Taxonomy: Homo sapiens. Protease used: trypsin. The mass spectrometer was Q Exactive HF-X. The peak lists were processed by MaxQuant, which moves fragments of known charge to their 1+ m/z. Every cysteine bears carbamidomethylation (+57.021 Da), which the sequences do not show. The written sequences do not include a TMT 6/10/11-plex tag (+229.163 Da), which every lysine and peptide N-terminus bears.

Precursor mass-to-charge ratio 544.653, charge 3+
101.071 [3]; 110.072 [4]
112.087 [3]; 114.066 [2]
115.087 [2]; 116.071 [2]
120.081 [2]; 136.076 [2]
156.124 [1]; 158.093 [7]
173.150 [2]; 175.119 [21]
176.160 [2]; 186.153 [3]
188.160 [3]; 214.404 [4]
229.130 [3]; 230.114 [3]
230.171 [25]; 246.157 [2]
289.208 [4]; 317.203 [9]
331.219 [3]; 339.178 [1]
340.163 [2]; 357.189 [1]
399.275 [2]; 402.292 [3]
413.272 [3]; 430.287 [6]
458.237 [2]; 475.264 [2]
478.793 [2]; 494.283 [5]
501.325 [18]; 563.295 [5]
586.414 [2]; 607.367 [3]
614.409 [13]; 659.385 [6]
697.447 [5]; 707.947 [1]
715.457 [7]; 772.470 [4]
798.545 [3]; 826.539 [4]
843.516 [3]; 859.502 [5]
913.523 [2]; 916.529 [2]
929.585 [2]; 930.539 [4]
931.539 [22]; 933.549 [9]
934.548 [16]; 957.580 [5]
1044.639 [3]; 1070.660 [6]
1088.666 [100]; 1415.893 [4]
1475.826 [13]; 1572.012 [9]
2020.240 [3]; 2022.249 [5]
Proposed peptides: {"TKHMLPSGFR": 0.90}
PTMs: only the fixed ones
Calculated monoisotopic mass: 1630.9383 Da
Matched intensity: 17%
Organism: Homo sapiens
Neutral mass: 1630.937 Da
Residues whose order the peaks leave open: K2-H3, P6-F9
Assigned peaks: 110.072 is Imm-H, 112.087 is Imm-R-NH3, 120.081 is Imm-F, 158.093 is y1-NH3, 175.119 is y1, 230.171 is cleaved tag, 331.219 is b1, 413.272 is b3^2+, 478.793 is b4^2+, 563.295 is y5